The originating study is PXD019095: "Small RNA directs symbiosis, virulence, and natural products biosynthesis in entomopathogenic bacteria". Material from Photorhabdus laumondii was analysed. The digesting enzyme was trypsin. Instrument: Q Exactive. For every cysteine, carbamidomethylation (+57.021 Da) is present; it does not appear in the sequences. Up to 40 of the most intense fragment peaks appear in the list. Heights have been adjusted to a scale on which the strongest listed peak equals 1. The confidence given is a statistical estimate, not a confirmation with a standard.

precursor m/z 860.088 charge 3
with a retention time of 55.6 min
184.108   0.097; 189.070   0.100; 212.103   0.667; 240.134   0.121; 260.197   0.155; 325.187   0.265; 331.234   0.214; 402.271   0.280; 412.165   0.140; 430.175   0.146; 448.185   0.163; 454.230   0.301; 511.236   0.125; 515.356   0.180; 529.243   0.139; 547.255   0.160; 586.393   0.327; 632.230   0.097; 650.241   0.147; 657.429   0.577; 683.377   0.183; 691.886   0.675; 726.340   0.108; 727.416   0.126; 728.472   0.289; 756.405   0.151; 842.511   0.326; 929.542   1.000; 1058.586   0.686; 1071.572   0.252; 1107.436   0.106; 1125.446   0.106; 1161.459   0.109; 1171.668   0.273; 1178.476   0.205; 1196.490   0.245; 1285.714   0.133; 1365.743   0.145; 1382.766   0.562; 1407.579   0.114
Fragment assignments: y2 +IK 260.197, y3 +A 331.234, y4 +A 402.271, y5 +L 515.356, y6 +A 586.393, y7 +A 657.429, y8 +A 728.472, y9 +N 842.511, y10 +S 929.542, y11 +E 1058.586, y12 +L 1171.668, y13 +N 1285.714, y14 +P 1382.766, y14++ 691.886, b2 +GM 189.070, b5 +STA 448.185, b6 +V 547.255, b12 1125.446, b13 +A 1196.490, b15 +PN 1407.579, y14-NH3 1365.743, y14-NH3++ 683.377, b5-H2O 430.175, b6-H2O 529.243, b12-H2O 1107.436, b13-H2O 1178.476, internal PN-CO 184.108, internal PN 212.103, internal PNL 325.187, internal PNLE 454.230
Sequence: GMSTAVGDEGGYAPNLESNAAALAAIK
P(correct): 0.99
Theoretical neutral mass: 2577.2381 Da
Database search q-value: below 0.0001
Neutral mass: 2577.242 Da